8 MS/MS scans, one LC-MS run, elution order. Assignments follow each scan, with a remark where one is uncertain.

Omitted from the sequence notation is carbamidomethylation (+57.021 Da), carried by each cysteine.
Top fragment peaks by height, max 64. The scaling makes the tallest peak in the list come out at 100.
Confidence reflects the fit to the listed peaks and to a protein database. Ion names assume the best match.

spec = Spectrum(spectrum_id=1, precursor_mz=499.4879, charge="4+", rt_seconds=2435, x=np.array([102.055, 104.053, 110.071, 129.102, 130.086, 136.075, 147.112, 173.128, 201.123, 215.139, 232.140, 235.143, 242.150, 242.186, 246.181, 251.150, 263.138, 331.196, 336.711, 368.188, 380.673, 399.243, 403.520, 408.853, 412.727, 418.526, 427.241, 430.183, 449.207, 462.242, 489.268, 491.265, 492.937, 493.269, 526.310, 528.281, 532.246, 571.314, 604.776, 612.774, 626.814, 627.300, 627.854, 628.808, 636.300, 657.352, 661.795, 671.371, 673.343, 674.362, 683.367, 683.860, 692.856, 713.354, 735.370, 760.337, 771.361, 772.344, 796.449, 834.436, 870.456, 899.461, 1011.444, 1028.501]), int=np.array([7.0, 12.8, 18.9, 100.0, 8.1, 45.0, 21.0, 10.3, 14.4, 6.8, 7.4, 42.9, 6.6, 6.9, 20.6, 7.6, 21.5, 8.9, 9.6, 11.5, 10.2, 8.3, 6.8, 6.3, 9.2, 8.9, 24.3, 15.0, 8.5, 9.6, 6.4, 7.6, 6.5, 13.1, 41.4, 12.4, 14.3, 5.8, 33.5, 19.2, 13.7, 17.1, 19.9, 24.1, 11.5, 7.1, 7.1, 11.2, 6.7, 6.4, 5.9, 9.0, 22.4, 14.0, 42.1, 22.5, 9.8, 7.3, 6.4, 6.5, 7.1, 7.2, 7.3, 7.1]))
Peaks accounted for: imm E (102.06), imm M (104.05), imm H (110.07), y2 (232.14), y8^2 (380.67), a4 (399.24), y12^3 (403.52), b4 (427.24), y9^2 (449.21), b5 (526.31), y6 (532.25), y12^2 (604.78), y13^2 (661.80), b6 (673.34), y8 (760.34)
Putative peptide: NRGVVM(+15.99)NPVDHPMGGGEGR
Confidence: probable, 90%
Calculated monoisotopic mass: 1993.9211 Da
Precursor error: +0.7 ppm

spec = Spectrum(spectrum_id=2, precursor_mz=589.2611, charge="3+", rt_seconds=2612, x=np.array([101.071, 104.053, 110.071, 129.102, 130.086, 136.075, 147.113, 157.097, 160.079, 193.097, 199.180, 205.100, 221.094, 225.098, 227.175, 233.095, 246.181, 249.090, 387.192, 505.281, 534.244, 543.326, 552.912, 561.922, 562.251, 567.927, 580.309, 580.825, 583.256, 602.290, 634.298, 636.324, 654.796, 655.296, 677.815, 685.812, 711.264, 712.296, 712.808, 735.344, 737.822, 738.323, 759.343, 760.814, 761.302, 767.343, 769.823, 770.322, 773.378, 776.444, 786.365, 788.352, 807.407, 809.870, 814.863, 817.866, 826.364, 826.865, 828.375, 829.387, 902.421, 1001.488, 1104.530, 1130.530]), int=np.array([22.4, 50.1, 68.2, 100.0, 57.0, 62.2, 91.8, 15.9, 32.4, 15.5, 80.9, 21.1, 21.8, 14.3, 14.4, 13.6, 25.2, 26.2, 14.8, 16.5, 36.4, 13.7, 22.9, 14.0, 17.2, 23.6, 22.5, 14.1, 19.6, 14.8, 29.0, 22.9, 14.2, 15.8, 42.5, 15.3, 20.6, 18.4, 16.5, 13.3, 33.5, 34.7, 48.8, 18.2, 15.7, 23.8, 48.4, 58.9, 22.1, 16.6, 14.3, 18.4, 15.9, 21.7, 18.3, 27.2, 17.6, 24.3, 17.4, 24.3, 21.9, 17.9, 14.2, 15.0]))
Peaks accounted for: imm M (104.05), imm H (110.07), y1-H2O (129.10), y1-NH3 (130.09), imm Y (136.08), y1 (147.11), a2 (221.09), SH internal (225.10), y2 (246.18), b2 (249.09), y6^2 (387.19), y4 (505.28), prec-CH4SO^3 (567.93), prec-H2O^3 (583.26), y10^2 (634.30), y5 (636.32), y11^2 (677.82), b11^2 (711.26), y12^2 (759.34), y6 (773.38), y13^2 (809.87), y7 (902.42), y8 (1001.49), y9 (1130.53)
Putative peptide: M(+15.99)TYSHEVEHMCVVK
Confidence: secure, 99%
Calculated monoisotopic mass: 1764.7633 Da
Precursor error: -1.1 ppm

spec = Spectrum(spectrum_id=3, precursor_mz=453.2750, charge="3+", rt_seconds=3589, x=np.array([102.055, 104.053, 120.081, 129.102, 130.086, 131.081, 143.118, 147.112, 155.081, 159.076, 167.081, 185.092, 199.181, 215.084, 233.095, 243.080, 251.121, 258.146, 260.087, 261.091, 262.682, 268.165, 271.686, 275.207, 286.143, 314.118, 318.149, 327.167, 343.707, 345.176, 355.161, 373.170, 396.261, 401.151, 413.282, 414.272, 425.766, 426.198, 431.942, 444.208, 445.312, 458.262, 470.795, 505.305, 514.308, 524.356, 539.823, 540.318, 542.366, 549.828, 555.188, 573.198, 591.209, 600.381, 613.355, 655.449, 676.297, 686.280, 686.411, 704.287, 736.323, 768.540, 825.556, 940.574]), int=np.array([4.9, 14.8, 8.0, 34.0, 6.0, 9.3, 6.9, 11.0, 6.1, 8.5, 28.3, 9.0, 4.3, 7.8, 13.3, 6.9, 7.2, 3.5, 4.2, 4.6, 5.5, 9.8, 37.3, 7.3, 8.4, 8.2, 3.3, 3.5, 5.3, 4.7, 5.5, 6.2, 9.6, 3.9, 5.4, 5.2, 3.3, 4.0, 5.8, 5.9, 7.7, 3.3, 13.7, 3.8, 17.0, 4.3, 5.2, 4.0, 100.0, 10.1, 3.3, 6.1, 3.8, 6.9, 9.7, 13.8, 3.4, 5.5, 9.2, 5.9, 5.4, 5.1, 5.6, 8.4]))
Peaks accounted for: imm E (102.06), imm M (104.05), y1-H2O (129.10), y1-NH3 (130.09), y1 (147.11), y2-H2O (258.15), b3 (318.15), y6^2 (343.71), prec-CH4SO^3 (431.94), y4-H2O (458.26), y6 (686.41)
Putative peptide: M(+15.99)GIIIKPLVTEK
Confidence: favoured, 80%
Not ruled out: M(+15.99)GIIIKPIVTEK (outside chance, 10%)

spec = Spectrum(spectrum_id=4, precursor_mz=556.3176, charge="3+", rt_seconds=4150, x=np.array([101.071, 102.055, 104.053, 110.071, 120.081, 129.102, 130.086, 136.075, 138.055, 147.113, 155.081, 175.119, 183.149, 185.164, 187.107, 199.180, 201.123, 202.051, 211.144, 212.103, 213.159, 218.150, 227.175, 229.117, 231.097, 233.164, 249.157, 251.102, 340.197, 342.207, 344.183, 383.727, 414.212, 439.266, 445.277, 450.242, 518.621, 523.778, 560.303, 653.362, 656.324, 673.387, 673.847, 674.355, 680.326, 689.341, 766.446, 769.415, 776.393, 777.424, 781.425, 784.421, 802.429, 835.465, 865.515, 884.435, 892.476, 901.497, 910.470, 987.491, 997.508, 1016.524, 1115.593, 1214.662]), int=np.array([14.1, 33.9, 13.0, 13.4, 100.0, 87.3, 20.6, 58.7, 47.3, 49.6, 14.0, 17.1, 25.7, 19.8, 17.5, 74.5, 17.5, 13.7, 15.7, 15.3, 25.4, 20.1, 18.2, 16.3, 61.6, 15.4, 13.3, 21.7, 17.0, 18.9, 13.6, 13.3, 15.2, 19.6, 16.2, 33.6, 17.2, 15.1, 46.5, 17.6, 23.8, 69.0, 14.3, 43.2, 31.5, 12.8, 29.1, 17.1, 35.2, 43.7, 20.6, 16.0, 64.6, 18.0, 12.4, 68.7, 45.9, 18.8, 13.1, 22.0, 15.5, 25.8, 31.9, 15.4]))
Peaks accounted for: imm E (102.06), y1-H2O (129.10), y1-NH3 (130.09), y1 (147.11), a2 (183.15), y2-NH3 (201.12), b2 (211.14), y2 (218.15), PNK internal (340.20), b7^2 (383.73), PNKV internal (439.27), y4 (445.28), y14^3 (518.62), y5 (560.30), PNKVVD internal (653.36), y6 (673.39), b7 (766.45), y14^2 (777.42), y7-H2O (784.42), y7 (802.43), b8 (865.52), y8 (901.50), y9 (1016.52), y10 (1115.59), y11 (1214.66)
Putative peptide: LPNKVVDVEIDNLAK
Confidence: secure, 99%
Calculated monoisotopic mass: 1665.9301 Da
Precursor error: +0.5 ppm

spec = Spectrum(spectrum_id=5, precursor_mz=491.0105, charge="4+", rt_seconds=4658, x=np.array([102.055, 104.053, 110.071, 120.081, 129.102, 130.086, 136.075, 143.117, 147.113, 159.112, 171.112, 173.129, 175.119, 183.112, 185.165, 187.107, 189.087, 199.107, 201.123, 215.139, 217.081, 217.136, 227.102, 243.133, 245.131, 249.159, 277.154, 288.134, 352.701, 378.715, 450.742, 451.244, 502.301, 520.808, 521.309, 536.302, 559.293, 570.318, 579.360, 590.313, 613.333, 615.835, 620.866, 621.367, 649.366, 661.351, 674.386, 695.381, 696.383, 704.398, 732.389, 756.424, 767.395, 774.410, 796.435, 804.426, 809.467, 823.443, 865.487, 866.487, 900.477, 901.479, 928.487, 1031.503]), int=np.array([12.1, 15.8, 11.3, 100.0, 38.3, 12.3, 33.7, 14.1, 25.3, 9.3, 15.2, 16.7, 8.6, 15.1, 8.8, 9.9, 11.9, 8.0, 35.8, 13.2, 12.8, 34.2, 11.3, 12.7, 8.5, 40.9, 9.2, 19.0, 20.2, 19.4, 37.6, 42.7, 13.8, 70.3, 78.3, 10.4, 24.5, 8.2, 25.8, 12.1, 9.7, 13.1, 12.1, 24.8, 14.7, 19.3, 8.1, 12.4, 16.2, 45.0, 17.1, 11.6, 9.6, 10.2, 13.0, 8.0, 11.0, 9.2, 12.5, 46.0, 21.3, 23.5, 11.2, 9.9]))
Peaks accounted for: imm E (102.06), imm M (104.05), y1-H2O (129.10), y1-NH3 (130.09), y1 (147.11), a2 (159.11), b2 (187.11), y5 (590.31), y6 (661.35), y7 (732.39), y15^2 (823.44)
Putative peptide: VSEMIDKLVDVAAAEKDK
Confidence: probable, 90%
Calculated monoisotopic mass: 1960.0187 Da
Precursor error: -3.0 ppm

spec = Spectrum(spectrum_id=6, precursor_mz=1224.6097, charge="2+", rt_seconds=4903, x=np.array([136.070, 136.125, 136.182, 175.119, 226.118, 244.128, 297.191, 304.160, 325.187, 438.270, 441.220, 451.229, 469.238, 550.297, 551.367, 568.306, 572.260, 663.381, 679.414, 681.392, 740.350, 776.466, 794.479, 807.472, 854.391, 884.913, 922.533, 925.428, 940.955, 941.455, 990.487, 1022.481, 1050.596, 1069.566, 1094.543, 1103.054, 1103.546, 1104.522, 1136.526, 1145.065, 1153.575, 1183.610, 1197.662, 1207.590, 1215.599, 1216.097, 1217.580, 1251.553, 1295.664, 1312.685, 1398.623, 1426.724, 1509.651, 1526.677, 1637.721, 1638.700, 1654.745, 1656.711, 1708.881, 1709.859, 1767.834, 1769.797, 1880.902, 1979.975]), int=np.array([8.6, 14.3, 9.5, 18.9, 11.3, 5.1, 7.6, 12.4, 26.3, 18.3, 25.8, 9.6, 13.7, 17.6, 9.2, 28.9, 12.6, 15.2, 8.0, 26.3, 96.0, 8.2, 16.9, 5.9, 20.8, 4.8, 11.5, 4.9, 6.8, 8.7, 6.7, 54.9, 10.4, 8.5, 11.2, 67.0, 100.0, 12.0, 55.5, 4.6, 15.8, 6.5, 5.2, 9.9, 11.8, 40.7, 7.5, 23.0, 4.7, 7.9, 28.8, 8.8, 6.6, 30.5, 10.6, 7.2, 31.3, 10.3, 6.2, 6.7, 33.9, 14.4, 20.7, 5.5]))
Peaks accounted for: y1 (175.12), b3-H2O (226.12), b3 (244.13), y2 (304.16), PGAV internal (325.19), PGAVI internal (438.27), y3 (441.22), b6-H2O (451.23), b6 (469.24), b7-H2O (550.30), b7 (568.31), y4 (572.26), b8-H2O (663.38), b8 (681.39), y6 (740.35), b9-H2O (776.47), b9 (794.48), y7 (854.39), b10 (922.53), y8 (925.43), y16^2 (940.96), y16^2+i (941.46), y17^2 (990.49), y9 (1022.48), b11 (1050.60), y20-NH3^2 (1094.54), y20^2 (1103.05), y10 (1136.53), y21-NH3^2 (1145.07), y21^2 (1153.58), b12 (1197.66), prec-H2O^2 (1215.60), prec-NH3^2 (1216.10), y11 (1251.55), b13-NH3 (1295.66), b13 (1312.69), y12 (1398.62), b14 (1426.72), y13-NH3 (1509.65), y13 (1526.68), y14-NH3 (1637.72), y14 (1654.75), y15 (1767.83), y16 (1880.90), y17 (1979.98)
Putative peptide: AATPGAVILQQFDNPANPAMHER
Confidence: secure, 99%
Calculated monoisotopic mass: 2447.2016 Da
Precursor error: +1.3 ppm

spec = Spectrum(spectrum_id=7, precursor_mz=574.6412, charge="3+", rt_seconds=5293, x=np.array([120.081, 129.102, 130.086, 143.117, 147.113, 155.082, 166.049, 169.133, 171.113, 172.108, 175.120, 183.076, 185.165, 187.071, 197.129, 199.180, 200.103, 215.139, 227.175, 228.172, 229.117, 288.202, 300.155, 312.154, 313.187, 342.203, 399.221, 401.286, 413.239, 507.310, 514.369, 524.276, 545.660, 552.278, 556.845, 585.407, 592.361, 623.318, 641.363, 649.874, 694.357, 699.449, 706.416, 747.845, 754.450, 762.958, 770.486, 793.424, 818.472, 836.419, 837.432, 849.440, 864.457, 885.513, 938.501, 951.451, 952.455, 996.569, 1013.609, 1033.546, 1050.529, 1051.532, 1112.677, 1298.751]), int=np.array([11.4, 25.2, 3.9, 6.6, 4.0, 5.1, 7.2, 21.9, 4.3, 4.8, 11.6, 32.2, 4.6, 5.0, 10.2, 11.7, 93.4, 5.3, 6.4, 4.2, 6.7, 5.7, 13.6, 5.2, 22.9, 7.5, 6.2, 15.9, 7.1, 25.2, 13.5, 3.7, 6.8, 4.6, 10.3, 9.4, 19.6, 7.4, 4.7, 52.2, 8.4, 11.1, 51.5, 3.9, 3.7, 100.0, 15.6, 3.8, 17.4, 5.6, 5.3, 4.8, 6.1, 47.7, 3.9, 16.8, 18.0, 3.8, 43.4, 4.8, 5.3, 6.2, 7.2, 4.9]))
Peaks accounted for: imm F (120.08), y1-H2O (129.10), y1-NH3 (130.09), y1 (147.11), y11-NH3^2 (524.28), y5 (552.28), y6 (623.32), y7 (694.36), y8 (793.42), y9 (864.46)
Putative peptide: TTDLINTVAVAAGSNFK
Confidence: probable, 90%
Calculated monoisotopic mass: 1720.8996 Da
Precursor error: +1.3 ppm
Looks chimeric with: AQLLDAVKDANAIIIR, charge 3, m/z 575.34; its peaks: y1 (175.12), b2 (200.10), y2 (288.20), b3 (313.19), y3 (401.29), y4 (514.37), y5 (585.41), y6 (699.45), y7 (770.49), y8 (885.51), y9 (1013.61), y10 (1112.68), y12 (1298.75)

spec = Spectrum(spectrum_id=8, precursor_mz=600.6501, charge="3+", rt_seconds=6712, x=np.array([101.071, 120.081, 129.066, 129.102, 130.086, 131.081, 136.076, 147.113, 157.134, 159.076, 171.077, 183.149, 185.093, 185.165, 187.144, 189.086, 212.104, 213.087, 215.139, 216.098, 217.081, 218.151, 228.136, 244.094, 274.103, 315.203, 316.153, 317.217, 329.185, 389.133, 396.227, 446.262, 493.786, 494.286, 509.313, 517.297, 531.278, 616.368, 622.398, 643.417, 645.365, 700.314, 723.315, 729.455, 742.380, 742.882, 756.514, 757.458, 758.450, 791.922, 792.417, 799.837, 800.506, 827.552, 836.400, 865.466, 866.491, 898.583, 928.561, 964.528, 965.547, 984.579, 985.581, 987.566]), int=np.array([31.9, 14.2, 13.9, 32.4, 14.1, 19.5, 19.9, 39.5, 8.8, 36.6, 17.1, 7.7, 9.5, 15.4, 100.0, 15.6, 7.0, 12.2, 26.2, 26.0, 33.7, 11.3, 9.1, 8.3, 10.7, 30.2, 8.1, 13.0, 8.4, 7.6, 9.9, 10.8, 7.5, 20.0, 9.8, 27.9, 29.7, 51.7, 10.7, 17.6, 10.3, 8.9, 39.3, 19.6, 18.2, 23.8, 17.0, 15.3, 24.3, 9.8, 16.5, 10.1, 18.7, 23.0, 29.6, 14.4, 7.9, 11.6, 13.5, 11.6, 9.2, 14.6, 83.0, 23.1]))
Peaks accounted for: imm Q (101.07), y1-H2O (129.10), y1-NH3 (130.09), y1 (147.11), b2 (212.10), b4 (396.23), b5 (509.31), b6 (622.40), y6 (723.32), y7 (836.40), b9 (865.47), b10 (964.53)
Putative peptide: NPAIILADGVIGQMMEK
Confidence: probable, 90%
Calculated monoisotopic mass: 1798.9321 Da
Precursor error: -2.0 ppm

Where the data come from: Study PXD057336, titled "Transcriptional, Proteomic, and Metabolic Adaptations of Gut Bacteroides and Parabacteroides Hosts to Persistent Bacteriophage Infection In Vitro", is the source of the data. Protease used: trypsin. Acquired on Orbitrap Exploris 480 with HCD.